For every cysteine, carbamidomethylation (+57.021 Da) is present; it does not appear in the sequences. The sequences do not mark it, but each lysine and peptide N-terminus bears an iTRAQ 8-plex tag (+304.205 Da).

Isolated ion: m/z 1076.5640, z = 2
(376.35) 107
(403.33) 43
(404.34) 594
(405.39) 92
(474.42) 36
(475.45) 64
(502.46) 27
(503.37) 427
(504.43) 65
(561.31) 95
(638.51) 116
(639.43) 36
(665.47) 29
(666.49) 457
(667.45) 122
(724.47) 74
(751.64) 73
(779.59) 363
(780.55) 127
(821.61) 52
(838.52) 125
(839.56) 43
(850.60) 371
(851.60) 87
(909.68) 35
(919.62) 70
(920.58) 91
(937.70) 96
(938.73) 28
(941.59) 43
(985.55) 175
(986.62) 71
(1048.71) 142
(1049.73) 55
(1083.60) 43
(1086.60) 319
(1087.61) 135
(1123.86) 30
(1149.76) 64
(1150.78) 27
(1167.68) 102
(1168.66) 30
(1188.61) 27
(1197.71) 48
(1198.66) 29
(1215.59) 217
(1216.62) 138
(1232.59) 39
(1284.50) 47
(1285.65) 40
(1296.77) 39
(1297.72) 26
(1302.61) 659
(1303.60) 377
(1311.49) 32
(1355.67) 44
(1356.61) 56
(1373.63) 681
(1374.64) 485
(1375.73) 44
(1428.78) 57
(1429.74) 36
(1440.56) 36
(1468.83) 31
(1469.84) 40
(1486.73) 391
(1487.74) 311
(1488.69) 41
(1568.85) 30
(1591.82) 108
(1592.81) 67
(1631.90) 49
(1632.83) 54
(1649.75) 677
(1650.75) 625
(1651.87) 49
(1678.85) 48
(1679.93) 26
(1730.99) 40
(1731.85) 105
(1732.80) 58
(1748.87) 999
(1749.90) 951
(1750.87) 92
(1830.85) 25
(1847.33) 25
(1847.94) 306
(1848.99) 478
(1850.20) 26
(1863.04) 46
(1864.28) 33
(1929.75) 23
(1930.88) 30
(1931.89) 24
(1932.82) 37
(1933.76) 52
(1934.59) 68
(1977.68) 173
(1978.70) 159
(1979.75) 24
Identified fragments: {"403.33": "y3+ +IDR", "474.42": "y4+ +A", "561.31": "y5+ +S", "724.47": "y6+ +Y", "838.52": "y7+ +N", "985.55": "y8+ +F", "1086.60": "y9+ +T", "1215.59": "y10+ +E", "1302.61": "y11+ +S", "1373.63": "y12+ +A", "1486.73": "y13+ +L", "1649.75": "y14+ +Y", "1748.87": "y15+ +V", "404.34": "b1+ +V", "503.37": "b2+ +V", "666.49": "b3+ +Y", "779.59": "b4+ +L", "850.60": "b5+ +A", "937.70": "b6+ +S", "1167.68": "b8+ +ET", "1428.78": "b10+ +FN", "1591.82": "b11+ +Y", "1678.85": "b12+ +S", "1863.04": "b14+ +AI", "1355.67": "y12-H2O+", "1356.61": "y12-NH3+", "1632.83": "y14-NH3+", "919.62": "b6-H2O+", "920.58": "b6-NH3+", "1048.71": "b7-H2O+", "1149.76": "b8-H2O+", "1296.77": "b9-H2O+", "376.35": "a1+", "475.45": "a2+", "638.51": "a3+", "751.64": "a4+", "909.68": "a6+", "1731.85": "y15-NH3+ or b13-H2O+", "405.39": "b1+ iso1", "504.43": "b2+ iso1", "667.45": "b3+ iso1", "780.55": "b4+ iso1", "839.56": "y7+ iso1", "851.60": "b5+ iso1", "938.73": "b6+ iso1", "986.62": "y8+ iso1", "1049.73": "b7-H2O+ iso1", "1087.61": "y9+ iso1", "1150.78": "b8-H2O+ iso1", "1168.66": "b8+ iso1", "1216.62": "y10+ iso1", "1297.72": "b9-H2O+ iso1", "1303.60": "y11+ iso1", "1374.64": "y12+ iso1", "1429.74": "b10+ iso1", "1487.74": "y13+ iso1", "1592.81": "b11+ iso1", "1650.75": "y14+ iso1", "1679.93": "b12+ iso1"}
Candidate peptides:
1. VVYLASETFNYSAIDR (confident)
Modifications: only the fixed ones | Calculated mass: 2151.1155 Da | Explained intensity: 76% | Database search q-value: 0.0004 | Protein match: Phosphatidylinositol 4-kinase type 2-alpha (Pi4k2a, Q99M64) | Position in protein: 212-227 | Order not shown by the fragments: D15-R16

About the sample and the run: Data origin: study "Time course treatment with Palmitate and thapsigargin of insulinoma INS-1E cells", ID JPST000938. This sample is of Rattus rattus origin. Conditions of this sample: material: INS-1E insulinoma cells; strain: INS-1E. Protease: trypsin. Run on LTQ Orbitrap Velos, fragmented with CID. Expect fragment mass errors of up to 0.5 m/z.